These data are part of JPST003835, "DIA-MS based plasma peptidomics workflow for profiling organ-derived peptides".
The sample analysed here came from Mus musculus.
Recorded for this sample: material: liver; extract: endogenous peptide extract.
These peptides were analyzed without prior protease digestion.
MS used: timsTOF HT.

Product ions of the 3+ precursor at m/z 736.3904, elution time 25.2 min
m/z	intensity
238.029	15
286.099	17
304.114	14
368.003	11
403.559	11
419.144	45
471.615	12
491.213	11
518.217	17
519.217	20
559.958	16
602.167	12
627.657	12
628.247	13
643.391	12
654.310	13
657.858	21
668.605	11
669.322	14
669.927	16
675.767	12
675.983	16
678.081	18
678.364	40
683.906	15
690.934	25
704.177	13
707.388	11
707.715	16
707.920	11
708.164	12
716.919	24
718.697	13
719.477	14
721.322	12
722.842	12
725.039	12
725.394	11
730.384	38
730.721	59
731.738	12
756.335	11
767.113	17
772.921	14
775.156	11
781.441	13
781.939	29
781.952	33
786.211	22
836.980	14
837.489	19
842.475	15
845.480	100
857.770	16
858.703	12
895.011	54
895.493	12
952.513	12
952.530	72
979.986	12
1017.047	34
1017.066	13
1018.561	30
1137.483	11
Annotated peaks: [(643.391, "y10^2"), (716.919, "y11^2"), (781.441, "y12^2"), (845.480, "y13^2"), (895.011, "y14^2"), (952.530, "y15^2"), (1017.047, "y16^2"), (678.364, "y16^3"), (304.114, "b3"), (419.144, "b4"), (518.217, "b5"), (707.920, "y11-H2O^2"), (772.921, "y12-NH3^2"), (286.099, "b3-H2O"), (628.247, "b6-H2O"), (730.384, "precursor-H2O^3"), (730.721, "precursor-NH3^3")]
Best candidate: SSEDVQEFLEIYRKHKAK - 90%
Modified residues: none
Calculated monoisotopic mass: 2206.1382 Da
Precursor mass error: +5.0 ppm
Share of listed intensity explained: 45%
Protein match: Fructose-1,6-bisphosphatase 1 (Fbp1, Q9QXD6)
Position in protein: 321-338
Organism: Mus musculus
Residues the ladder does not order: L9-K18